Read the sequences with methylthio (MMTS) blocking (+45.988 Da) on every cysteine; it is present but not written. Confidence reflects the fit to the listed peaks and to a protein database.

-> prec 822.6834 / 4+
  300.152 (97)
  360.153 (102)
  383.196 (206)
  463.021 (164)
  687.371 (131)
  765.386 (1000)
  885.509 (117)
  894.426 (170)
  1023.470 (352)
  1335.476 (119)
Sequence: TVKDLTNLLFETALLTSGFSLEEPTSFASR - 60%
Matched peaks: 765.386 y7; 383.196 y7²⁺; 894.426 y8; 1023.470 y9; 885.509 b8

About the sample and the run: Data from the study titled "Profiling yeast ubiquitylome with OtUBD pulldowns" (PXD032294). Source organism: Saccharomyces cerevisiae. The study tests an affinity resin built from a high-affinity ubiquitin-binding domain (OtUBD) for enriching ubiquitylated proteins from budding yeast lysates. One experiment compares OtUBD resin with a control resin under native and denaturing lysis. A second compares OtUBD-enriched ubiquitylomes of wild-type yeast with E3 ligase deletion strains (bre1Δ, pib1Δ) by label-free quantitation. Sample details: material: whole cell lysate, affinity pulldown eluate; medium: YPD; time: mid-exponential phase. Cleavage enzyme: trypsin. The data come from Q Exactive.